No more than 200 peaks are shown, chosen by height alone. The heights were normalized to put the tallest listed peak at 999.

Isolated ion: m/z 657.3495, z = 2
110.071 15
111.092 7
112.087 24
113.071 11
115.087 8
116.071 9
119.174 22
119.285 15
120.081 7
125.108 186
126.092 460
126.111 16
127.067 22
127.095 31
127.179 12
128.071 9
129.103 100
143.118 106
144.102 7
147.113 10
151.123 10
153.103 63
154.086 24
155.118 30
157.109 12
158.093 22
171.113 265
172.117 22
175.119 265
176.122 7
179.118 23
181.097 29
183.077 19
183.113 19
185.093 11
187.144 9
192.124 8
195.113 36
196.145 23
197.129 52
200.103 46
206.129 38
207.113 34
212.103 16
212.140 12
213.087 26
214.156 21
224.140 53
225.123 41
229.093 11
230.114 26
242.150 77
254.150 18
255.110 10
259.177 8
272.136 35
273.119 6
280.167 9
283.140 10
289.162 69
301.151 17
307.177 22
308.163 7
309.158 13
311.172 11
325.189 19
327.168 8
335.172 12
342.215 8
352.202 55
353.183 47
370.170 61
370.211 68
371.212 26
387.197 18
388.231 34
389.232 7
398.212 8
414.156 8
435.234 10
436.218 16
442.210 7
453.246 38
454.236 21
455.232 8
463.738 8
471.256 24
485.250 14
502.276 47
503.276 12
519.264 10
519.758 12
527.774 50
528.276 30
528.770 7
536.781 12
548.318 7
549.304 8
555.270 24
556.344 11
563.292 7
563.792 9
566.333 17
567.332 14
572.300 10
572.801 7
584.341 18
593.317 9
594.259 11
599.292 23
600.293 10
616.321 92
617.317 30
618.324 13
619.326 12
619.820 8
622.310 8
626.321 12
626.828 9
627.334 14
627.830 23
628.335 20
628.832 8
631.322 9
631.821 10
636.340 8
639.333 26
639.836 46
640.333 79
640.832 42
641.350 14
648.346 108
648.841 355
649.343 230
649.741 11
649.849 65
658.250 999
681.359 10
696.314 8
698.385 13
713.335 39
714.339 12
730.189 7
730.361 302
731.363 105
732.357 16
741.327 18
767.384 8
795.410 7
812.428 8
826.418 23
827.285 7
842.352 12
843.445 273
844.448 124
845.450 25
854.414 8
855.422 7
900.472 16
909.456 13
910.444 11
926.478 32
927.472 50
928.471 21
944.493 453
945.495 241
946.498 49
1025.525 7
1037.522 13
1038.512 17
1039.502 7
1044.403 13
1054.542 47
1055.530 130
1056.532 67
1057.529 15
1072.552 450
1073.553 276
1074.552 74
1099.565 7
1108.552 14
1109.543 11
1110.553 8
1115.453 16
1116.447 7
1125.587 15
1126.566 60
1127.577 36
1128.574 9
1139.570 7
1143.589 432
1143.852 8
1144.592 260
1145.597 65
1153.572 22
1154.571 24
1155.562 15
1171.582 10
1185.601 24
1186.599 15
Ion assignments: 112.087 is immonium R-NH3, 143.118 is a1, 157.109 is y1-H2O, 158.093 is y1-NH3, 171.113 is b1, 172.117 is b1 13C, 175.119 is y1, 176.122 is y1 13C, 200.103 is int(AQ), 212.103 is int(QT-H2O), 214.156 is a2, 224.140 is b2-H2O, 225.123 is b2-NH3, 229.093 is int(NN), 230.114 is int(QT), 242.150 is b2, 272.136 is y2-NH3, 283.140 is int(AQT-H2O), 289.162 is y2, 301.151 is int(AQT), 342.215 is a3, 352.202 is b3-H2O, 353.183 is b3-NH3, 370.211 is b3, 371.212 is b3 13C, 388.231 is y3, 389.232 is y3 13C, 453.246 is b4-H2O, 454.236 is b4-NH3, 463.738 is b8++, 471.256 is b4, 485.250 is y4-NH3, 502.276 is y4, 503.276 is y4 13C, 527.774 is y9-H2O++, 528.276 is y9-H2O++ 13C, 536.781 is y9++, 556.344 is a5, 563.292 is y10-H2O++, 563.792 is y10-H2O++ 13C, 566.333 is b5-H2O, 572.300 is y10++, 572.801 is y10++ 13C, 584.341 is b5, 599.292 is y5-NH3, 600.293 is y5-NH3 13C, 616.321 is y5, 648.346 is parent-H2O++, 648.841 is parent-NH3++, 649.343 is parent-NH3++ 13C, 649.849 is parent-NH3++ 13C2, 681.359 is b6-NH3, 698.385 is b6, 713.335 is y6-NH3, 714.339 is y6-NH3 13C, 730.361 is y6, 731.363 is y6 13C, 812.428 is b7, 826.418 is y7-NH3, 843.445 is y7, 844.448 is y7 13C, 845.450 is y7 13C2, 926.478 is b8, 927.472 is y8-NH3, 928.471 is y8-NH3 13C, 944.493 is y8, 945.495 is y8 13C, 946.498 is y8 13C2, 1054.542 is y9-H2O, 1055.530 is y9-NH3, 1056.532 is y9-NH3 13C, 1057.529 is y9-NH3 13C2, 1072.552 is y9, 1073.553 is y9 13C, 1074.552 is y9 13C2, 1125.587 is y10-H2O, 1126.566 is y10-NH3, 1127.577 is y10-NH3 13C, 1128.574 is y10-NH3 13C2, 1143.589 is y10, 1144.592 is y10 13C, 1145.597 is y10 13C2
Hits:
#1 [Acetyl]-KAQTLNNNVNR (confidence 0.90)
Calculated mass: 1312.6848 Da
Precursor error: -0.2 ppm
Bonds covered: 10 of 10
Source protein: Laminin subunit alpha-3 (LAMA3, Q16787)
Residues: 1915-1925
Stretches of unproven order: none

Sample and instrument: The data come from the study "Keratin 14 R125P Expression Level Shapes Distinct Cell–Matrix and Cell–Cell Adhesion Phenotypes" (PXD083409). Organism(s): Homo sapiens. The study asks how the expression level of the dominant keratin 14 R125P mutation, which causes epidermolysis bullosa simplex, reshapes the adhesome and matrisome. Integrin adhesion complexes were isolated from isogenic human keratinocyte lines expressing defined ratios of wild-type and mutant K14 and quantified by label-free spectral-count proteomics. Sample details: material: integrin adhesion complexes from keratinocytes; time: 72 h culture; extract: DTBP-crosslinked integrin adhesion complex isolation, in-gel trypsin digestion. The proteins underwent trypsin digestion. The mass spectrometer used for acquisition was Q Exactive HF.